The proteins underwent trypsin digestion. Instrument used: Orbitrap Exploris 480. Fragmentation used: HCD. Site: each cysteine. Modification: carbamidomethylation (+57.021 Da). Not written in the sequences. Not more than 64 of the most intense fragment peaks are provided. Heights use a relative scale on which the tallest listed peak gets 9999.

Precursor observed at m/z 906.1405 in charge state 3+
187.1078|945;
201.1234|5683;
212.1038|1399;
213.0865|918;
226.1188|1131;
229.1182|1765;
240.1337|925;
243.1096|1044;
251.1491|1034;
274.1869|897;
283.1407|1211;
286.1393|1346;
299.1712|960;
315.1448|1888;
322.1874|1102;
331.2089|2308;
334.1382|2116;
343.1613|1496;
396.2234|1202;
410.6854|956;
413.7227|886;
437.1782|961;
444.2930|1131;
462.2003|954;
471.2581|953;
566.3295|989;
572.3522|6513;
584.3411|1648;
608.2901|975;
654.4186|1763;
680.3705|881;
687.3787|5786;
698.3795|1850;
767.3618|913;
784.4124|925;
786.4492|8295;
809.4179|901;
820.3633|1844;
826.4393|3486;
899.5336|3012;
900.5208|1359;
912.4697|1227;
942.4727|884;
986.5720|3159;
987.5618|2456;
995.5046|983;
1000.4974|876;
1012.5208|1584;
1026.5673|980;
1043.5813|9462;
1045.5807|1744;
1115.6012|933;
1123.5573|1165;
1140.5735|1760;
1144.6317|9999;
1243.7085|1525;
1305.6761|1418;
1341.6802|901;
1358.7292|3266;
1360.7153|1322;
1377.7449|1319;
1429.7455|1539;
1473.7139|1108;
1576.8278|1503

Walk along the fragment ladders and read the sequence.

The precursor at m/z 906.1405 with charge 3+ has a neutral mass of 2715.400 Da.

y ladder, starting at 19.018 for water plus a proton, read from the C-terminus:
y2 274.1869: +255.1691 = a gap that fits R + V (order open)
y3 331.2089: +57.0220 = G
y4 444.2930: +113.0841 = L/I
y5 572.3522: +128.0592 = Q
y6 687.3787: +115.0265 = D
y7 786.4492: +99.0705 = V
y8 899.5336: +113.0844 = L/I
y9 986.5720: +87.0384 = S
y10 1043.5813: +57.0093 = G
y11 1144.6317: +101.0504 = T
y12 1243.7085: +99.0768 = V
y13 1358.7292: +115.0207 = D
y15 1576.8278: +218.0986 = a gap that fits A + F (order open)
Intact peptide (MH+) less the final y ion: 1139.58 = unidentified residues

Beginning at a proton (1.007), read the b ions from the N-terminus:
b2 229.1182: +228.1109 = a gap that fits D + L/I, or E + V, or M + P (order open)
b3 343.1613: +114.0431 = N
b4 471.2581: +128.0968 = K
b5 584.3411: +113.0830 = L/I
b6 698.3795: +114.0384 = N
b7 826.4393: +128.0598 = Q
b8 1012.5208: +186.0815 = W
b9 1140.5735: +128.0527 = Q
b 1473.7139: +333.1404 = a gap that fits F + W (order open)

Result: [228.1109]NKLNQWQ[218.0986]DVTGSLVDQLG[255.1691], incomplete where a mass is shown. Mass does not tell L from I, so L stands for either.

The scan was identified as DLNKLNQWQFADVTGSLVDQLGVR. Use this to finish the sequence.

228.1109 = DL (calculated 228.111)
218.0986 = FA (calculated 218.106)
255.1691 = VR (calculated 255.170)
Peptide mass: 2715.398 Da (calculated).

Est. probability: 99%
Annotation:
201.1234	a2
229.1182	b2
243.1096	int NQ
274.1869	y2
286.1393	int ADV
299.1712	int QLG
315.1448	int QW
331.2089	y3
334.1382	int FAD
343.1613	b3
413.7227	b7 2+
444.2930	y4
462.2003	int QFAD
471.2581	b4
566.3295	b5-H2O
572.3522	y5
584.3411	b5
680.3705	b6-H2O
687.3787	y6
698.3795	b6
786.4492	y7
809.4179	b7-NH3
826.4393	b7
899.5336	y8
986.5720	y9
995.5046	b8-NH3
1012.5208	b8
1026.5673	y10-NH3
1043.5813	y10
1123.5573	b9-NH3
1140.5735	b9
1144.6317	y11
1243.7085	y12
1358.7292	y13
1429.7455	y14
1473.7139	b12
1576.8278	y15